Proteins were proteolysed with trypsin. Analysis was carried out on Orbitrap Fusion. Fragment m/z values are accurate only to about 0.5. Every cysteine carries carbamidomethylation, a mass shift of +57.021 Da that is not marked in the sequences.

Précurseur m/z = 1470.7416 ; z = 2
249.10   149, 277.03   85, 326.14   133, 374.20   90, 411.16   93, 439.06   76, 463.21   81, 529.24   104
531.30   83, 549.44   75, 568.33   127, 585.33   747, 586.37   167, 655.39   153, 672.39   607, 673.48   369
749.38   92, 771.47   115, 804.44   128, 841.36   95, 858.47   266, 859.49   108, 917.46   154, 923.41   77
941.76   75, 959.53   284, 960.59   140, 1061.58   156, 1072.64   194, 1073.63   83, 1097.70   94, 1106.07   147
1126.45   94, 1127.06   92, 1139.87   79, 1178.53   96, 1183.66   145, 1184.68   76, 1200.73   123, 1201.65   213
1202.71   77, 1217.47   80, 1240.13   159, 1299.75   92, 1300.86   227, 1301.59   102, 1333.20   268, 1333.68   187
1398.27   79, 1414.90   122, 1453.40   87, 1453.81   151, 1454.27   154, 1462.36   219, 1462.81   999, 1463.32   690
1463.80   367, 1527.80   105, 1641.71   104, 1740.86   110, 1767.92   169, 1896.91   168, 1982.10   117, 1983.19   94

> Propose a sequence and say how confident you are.
1. YLGELNNIQENTHDVQLTSVSPNNIK (confident, 99%)

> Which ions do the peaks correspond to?
y_5 at 585.33, y_6 at 672.39, y_9 at 959.53, y_8 at 858.47, y_10 at 1072.64, y_5 13C at 586.37, y_22^2 at 1240.13, b_8 at 917.46, y_6-17 at 655.39, a_2 at 249.10, y_11-17 at 1183.66, y_9 13C at 960.59, b_7 at 804.44, y_5-17 at 568.33, y_11 at 1200.73, y_13 at 1414.90, b_17 at 1982.10, y_7 at 771.47, b_15 at 1740.86, y_8 13C at 859.49, b_14 at 1641.71, y_8-17 at 841.36, b_17 13C at 1983.19, y_12 at 1299.75, y_3 at 374.20, b_2 at 277.03, y_10 13C at 1073.63, b_4 at 463.21, y_11-17 13C at 1184.68

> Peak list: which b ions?
b2, b4, b7, b8, b14, b15 and b17.